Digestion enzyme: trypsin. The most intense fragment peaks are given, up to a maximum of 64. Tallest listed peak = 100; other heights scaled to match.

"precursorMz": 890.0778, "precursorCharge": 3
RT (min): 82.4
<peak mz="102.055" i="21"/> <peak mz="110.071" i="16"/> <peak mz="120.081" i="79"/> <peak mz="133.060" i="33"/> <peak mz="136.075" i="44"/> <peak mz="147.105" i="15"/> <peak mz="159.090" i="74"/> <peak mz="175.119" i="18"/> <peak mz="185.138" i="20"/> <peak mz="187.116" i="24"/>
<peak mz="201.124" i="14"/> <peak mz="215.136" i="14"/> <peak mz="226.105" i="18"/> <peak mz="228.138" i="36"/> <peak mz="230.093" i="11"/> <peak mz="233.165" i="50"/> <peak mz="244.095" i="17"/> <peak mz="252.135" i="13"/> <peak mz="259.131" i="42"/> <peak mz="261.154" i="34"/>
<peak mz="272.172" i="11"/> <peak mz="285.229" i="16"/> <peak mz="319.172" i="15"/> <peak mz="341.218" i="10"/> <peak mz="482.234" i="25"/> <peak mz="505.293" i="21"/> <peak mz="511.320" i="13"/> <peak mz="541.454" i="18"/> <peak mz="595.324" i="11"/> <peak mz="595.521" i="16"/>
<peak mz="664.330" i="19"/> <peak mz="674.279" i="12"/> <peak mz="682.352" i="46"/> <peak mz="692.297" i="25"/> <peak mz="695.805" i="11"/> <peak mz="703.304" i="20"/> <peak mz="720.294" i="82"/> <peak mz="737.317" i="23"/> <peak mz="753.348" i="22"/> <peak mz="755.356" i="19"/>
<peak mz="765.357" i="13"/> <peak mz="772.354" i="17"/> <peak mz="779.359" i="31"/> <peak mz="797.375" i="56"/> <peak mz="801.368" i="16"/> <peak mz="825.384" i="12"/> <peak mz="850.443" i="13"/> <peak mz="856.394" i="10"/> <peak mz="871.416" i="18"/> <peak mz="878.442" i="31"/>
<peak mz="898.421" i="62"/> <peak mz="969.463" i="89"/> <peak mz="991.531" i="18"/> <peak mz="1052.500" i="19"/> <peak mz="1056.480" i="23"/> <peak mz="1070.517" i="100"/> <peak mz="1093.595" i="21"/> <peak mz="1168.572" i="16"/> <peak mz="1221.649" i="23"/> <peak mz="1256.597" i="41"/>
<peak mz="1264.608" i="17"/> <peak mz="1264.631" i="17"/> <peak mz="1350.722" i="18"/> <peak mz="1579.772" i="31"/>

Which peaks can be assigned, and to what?
175.119 y1 +R
319.172 y3 +GS
482.234 y4 +Y
595.324 y5 +L
682.352 y6 +S
797.375 y7 +D
898.421 y8 +T
969.463 y9 +A
1070.517 y10 +T
1256.597 y11 +W
856.394 b7
1056.480 b9 +EA
664.330 y6-H2O
779.359 y7-H2O
1052.500 y10-H2O
233.165 a2
201.124 internal SL
244.095 internal NE
102.055 immonium E
120.081 immonium F
136.075 immonium Y
159.090 immonium W

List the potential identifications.
FIFFDGEEAINEWTATDSLYGSR
Probability correct: 0.99

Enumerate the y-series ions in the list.
y1, y3, y4, y5, y6, y7, y8, y9, y10 and y11.

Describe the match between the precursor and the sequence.
Expected m/z 890.0782; deviation -0.5 ppm.

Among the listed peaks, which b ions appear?
b7 and b9.